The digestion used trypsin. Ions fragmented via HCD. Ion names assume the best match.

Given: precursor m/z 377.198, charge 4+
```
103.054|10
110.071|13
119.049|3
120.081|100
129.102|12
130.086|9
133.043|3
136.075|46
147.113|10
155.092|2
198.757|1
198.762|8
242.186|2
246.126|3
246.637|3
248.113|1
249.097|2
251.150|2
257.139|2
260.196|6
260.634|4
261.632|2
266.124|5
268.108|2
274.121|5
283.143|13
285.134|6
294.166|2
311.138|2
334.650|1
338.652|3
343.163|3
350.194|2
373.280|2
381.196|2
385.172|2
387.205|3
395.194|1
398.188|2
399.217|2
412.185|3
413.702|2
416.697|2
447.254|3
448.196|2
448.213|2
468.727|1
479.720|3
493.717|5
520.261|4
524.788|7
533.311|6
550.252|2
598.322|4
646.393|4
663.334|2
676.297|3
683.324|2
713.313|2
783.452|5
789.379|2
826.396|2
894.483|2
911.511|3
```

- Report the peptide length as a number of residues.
  Peptide length = 11 residues.

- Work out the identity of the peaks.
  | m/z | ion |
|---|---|
| 147.113 | y1 |
| 260.196 | y2 |
| 373.280 | y3 |
| 533.311 | y4 |
| 646.393 | y5 |
| 783.452 | y6 |
| 911.511 | y7 |
| 524.788 | y8^2 |
| 350.194 | y8^3 |
| 598.322 | y9^2 |
| 399.217 | y9^3 |
| 311.138 | b2 |
| 129.102 | y1-H2O |
| 130.086 | y1-NH3 |
| 242.186 | y2-H2O |
| 894.483 | y7-NH3 |
| 283.143 | a2 |
| 246.126 | int(LC[+57.0215]-CO) |
| 251.150 | int(HL) |
| 257.139 | int(FH-CO) |
| 266.124 | int(HQ) |
| 274.121 | int(LC[+57.0215]) |
| 285.134 | int(FH) |
| 387.205 | int(LC[+57.0215]I) |
| 448.196 | int(YFH) |
| 550.252 | int(FHQH) |
| 110.071 | imm H |
| 120.081 | imm F |
| 133.043 | imm C(cam) |
| 136.075 | imm Y |

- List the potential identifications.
  1. FYFHQHLC[+57.0215]ILK [99%]

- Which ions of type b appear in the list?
  b2.

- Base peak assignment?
  The signal at m/z 120.081 is annotated imm F: the immonium ion of phenylalanine.

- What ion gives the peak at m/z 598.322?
  m/z 598.322 represents y9^2, namely the last 9 residues (FHQHLCILK), charge 2+.

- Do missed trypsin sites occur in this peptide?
  Missed sites: 0.